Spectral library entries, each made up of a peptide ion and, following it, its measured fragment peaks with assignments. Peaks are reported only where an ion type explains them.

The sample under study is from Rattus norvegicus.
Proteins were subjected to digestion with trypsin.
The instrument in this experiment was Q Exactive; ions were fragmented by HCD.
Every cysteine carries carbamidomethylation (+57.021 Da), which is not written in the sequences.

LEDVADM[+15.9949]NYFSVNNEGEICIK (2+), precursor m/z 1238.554
1. MZ=147.113|INT=20 y1
2. MZ=187.108|INT=15 internal SV
3. MZ=215.103|INT=18 internal DV
4. MZ=215.140|INT=15 a2
5. MZ=243.133|INT=27 b2
6. MZ=245.078|INT=13 internal ED
7. MZ=246.128|INT=19 internal IC-CO
8. MZ=260.196|INT=22 y2
9. MZ=274.123|INT=13 internal IC
10. MZ=286.140|INT=16 internal DVA
11. MZ=358.162|INT=92 b3
12. MZ=420.227|INT=100 y3
13. MZ=457.229|INT=19 b4
14. MZ=533.311|INT=46 y4
15. MZ=719.375|INT=51 y6
16. MZ=848.425|INT=21 y7
17. MZ=904.369|INT=15 b8
18. MZ=962.460|INT=30 y8
19. MZ=1059.479|INT=17 y9-NH3
20. MZ=1067.434|INT=17 b9
21. MZ=1076.502|INT=90 y9
22. MZ=1175.577|INT=34 y10
23. MZ=1262.603|INT=81 y11
24. MZ=1263.605|INT=98 y11 M+1
25. MZ=1409.670|INT=65 y12
26. MZ=1410.678|INT=94 y12 M+1
27. MZ=1572.730|INT=21 y13
How sure: confident, 99%

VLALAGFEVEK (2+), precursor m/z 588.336
1. MZ=147.113|INT=22 y1
2. MZ=185.165|INT=100 a2
3. MZ=213.160|INT=64 b2
4. MZ=242.150|INT=14 internal LAG
5. MZ=284.197|INT=30 b3
6. MZ=708.358|INT=22 y6
7. MZ=779.392|INT=30 y7
8. MZ=892.479|INT=17 y8
9. MZ=963.514|INT=36 y9
How sure: confident, 99%

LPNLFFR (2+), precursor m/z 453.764
1. MZ=158.093|INT=17 y1-NH3
2. MZ=175.119|INT=100 y1
3. MZ=183.149|INT=28 a2
4. MZ=184.109|INT=10 internal PN-CO
5. MZ=211.145|INT=10 b2
6. MZ=212.103|INT=41 internal PN
7. MZ=322.188|INT=20 y2
8. MZ=325.188|INT=14 b3
9. MZ=397.220|INT=18 y6++
10. MZ=469.258|INT=30 y3
11. MZ=582.338|INT=38 y4
12. MZ=679.356|INT=15 y5-NH3
13. MZ=696.383|INT=89 y5
14. MZ=793.434|INT=47 y6
How sure: confident, 99%

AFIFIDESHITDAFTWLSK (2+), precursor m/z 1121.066
1. MZ=147.113|INT=15 y1
2. MZ=159.092|INT=67 W immonium
3. MZ=191.118|INT=31 a2
4. MZ=216.135|INT=12 y2-H2O
5. MZ=219.113|INT=78 b2
6. MZ=233.165|INT=16 internal FI-CO
7. MZ=234.145|INT=65 y2
8. MZ=261.160|INT=16 internal FI
9. MZ=288.135|INT=10 internal TW
10. MZ=332.197|INT=100 b3
11. MZ=347.229|INT=37 y3
12. MZ=376.186|INT=8 internal FID
13. MZ=451.270|INT=17 a4
14. MZ=479.265|INT=36 b4
15. MZ=533.308|INT=28 y4
16. MZ=592.350|INT=9 b5
17. MZ=634.355|INT=22 y5
18. MZ=781.426|INT=12 y6
19. MZ=852.463|INT=24 y7
20. MZ=955.472|INT=13 y16++
21. MZ=967.489|INT=12 y8
22. MZ=1032.517|INT=10 a9
23. MZ=1042.497|INT=14 b9-H2O
24. MZ=1060.508|INT=21 b9
25. MZ=1068.536|INT=50 y9
26. MZ=1173.592|INT=26 b10
27. MZ=1181.619|INT=28 y10
28. MZ=1318.678|INT=26 y11
29. MZ=1389.667|INT=23 b12
30. MZ=1405.707|INT=25 y12
31. MZ=1460.701|INT=20 b13
32. MZ=1534.751|INT=15 y13
33. MZ=1607.771|INT=16 b14
34. MZ=1649.777|INT=41 y14
35. MZ=1690.807|INT=27 b15-H2O
36. MZ=1708.818|INT=14 b15
37. MZ=1762.864|INT=17 y15
38. MZ=1909.934|INT=15 y16
How sure: confident, 99%

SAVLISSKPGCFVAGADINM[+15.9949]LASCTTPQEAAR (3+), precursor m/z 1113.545
1. MZ=159.076|INT=7 b2
2. MZ=175.119|INT=17 y1
3. MZ=246.156|INT=10 y2
4. MZ=258.145|INT=41 b3
5. MZ=262.085|INT=9 internal NM[+15.9949]
6. MZ=317.194|INT=17 y3
7. MZ=371.229|INT=42 b4
8. MZ=446.230|INT=7 y4
9. MZ=456.317|INT=6 a5
10. MZ=484.312|INT=19 b5
11. MZ=561.245|INT=7 internal PGCFV
12. MZ=571.342|INT=7 b6
13. MZ=640.365|INT=7 b7-H2O
14. MZ=671.346|INT=100 y6
15. MZ=772.392|INT=26 y7
16. MZ=873.442|INT=32 y8
17. MZ=1033.474|INT=30 y9
18. MZ=1102.491|INT=8 y10-H2O
19. MZ=1120.504|INT=78 y10
20. MZ=1191.541|INT=71 y11
21. MZ=1304.628|INT=23 y12
22. MZ=1346.716|INT=14 b13
23. MZ=1417.748|INT=10 b14
24. MZ=1451.653|INT=8 y13
25. MZ=1545.804|INT=7 b16
26. MZ=1565.705|INT=15 y14
27. MZ=1660.819|INT=12 b17
28. MZ=1773.934|INT=8 b18
29. MZ=1887.942|INT=5 b19
How sure: confident, 99%